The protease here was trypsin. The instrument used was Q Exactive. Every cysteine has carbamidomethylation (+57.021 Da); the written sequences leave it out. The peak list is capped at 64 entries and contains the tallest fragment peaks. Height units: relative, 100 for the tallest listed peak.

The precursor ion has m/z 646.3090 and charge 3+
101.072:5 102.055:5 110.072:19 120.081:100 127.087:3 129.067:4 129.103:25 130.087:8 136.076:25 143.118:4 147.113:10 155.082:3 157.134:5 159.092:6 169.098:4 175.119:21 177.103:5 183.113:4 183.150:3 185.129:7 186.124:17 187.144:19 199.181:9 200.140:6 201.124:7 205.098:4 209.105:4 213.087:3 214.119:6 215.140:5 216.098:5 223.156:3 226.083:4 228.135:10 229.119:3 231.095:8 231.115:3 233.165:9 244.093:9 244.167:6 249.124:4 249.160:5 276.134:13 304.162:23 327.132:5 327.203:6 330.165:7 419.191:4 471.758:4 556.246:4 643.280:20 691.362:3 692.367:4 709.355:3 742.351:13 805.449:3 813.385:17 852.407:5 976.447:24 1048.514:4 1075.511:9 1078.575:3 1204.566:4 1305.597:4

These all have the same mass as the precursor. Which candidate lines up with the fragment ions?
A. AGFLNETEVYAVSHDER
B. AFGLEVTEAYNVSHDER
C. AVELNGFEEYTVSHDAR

Choice A (AGFLNETEVYAVSHDER).

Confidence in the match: 0.99
Fragment ions: a2 (101.07), immonium E (102.06), immonium H (110.07), immonium F (120.08), b2 (129.07), immonium Y (136.08), y1 (175.12), internal-GF-CO (177.10), internal-LN-CO (200.14), internal-EV-CO (201.12), internal-GF (205.10), internal-NE-CO (216.10), internal-NE-H2O (226.08), internal-LN (228.14), internal-EV (229.12), internal-NE (244.09), b3 (276.13), y2 (304.16), internal-TEV (330.17), y3 (419.19), y4 (556.25), y5 (643.28), y6 (742.35), y7 (813.39), y8 (976.45), y9 (1075.51), y10 (1204.57), y11 (1305.60)